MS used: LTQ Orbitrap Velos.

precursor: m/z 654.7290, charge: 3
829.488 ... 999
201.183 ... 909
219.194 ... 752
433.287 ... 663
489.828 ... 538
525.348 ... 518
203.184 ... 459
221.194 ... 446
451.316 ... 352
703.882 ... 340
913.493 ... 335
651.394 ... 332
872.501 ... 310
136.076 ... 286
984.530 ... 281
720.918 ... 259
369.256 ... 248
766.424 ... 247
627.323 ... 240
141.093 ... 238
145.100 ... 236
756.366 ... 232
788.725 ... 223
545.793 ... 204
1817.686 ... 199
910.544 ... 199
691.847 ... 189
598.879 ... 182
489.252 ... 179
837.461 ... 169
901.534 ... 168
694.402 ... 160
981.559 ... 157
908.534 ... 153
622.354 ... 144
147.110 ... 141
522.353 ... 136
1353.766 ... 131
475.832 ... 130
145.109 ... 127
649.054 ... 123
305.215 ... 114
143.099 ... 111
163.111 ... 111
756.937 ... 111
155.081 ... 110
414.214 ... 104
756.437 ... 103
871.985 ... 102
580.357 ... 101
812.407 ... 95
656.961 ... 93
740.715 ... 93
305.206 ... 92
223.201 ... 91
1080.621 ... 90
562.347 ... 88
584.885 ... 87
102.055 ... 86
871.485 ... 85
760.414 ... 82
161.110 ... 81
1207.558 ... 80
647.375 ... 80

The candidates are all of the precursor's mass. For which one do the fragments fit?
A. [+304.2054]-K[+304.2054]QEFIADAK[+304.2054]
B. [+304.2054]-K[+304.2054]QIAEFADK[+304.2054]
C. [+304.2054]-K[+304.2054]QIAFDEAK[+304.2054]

Candidate C, [+304.2054]-K[+304.2054]QIAFDEAK[+304.2054]. Series b and y, matched ions: 6 for A, 8 for B and 13 for C.

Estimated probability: 0.99
Peaks accounted for: 451.316 [y1 +K[+304.2054]], 522.353 [y2 +A], 651.394 [y3 +E], 766.424 [y4 +D], 913.493 [y5 +F], 984.530 [y6 +A], 369.256 [b1++ +[+304.2054]-K[+304.2054]], 433.287 [b2++ +Q], 489.828 [b3++ +I], 525.348 [b4++ +A], 598.879 [b5++ +F], 720.918 [b7++ +DE], 756.437 [b8++ +A], 649.054 [precursor-NH3+++], 102.055 [E immonium], 305.215 [cleaved tag], 756.937 [b8++ 13C]